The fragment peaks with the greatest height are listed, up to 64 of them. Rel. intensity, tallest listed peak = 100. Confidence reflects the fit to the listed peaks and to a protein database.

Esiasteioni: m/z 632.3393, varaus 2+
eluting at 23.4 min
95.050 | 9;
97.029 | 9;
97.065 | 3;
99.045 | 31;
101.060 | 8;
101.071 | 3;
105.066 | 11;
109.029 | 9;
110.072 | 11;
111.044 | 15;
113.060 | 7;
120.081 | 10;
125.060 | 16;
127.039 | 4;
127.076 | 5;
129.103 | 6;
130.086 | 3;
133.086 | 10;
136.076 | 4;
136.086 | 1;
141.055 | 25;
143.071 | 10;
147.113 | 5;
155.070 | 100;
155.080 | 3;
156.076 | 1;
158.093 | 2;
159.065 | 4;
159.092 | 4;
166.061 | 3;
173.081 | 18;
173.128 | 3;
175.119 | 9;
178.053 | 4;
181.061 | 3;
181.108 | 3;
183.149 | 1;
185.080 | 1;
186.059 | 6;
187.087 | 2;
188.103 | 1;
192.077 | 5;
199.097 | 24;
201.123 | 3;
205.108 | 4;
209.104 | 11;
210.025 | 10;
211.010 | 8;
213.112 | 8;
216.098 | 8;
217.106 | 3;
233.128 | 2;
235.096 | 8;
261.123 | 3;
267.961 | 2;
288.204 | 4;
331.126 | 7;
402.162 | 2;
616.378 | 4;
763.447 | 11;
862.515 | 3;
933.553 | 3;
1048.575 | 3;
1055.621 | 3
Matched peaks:
  175.119 y1
  616.378 y6
  763.447 y7
  862.515 y8
  933.553 y9
  1048.575 y10
  216.098 b2
  331.126 b3
  402.162 b4
  158.093 y1-NH3
  188.103 a2
  101.071 immonium Q
  120.081 immonium F
Suggested sequence: SQDAVFGLAVTR
Assignment confidence: 0.90
Alternative assignments: -
Modified residues: none; Molecular formula: C55H90N16O18; Share of listed intensity explained: 13%; Cleavages seen: 6 of 11; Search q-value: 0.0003; Protein: Aminopeptidase (LOC100811437, I1JTZ0); Location: 791-802; Order not shown by the fragments: S1-Q2, G7-T11

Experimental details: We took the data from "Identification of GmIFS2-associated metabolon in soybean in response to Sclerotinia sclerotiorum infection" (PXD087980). Sample organism: Glycine max. The protease here was trypsin. The instrument in this experiment was Q Exactive.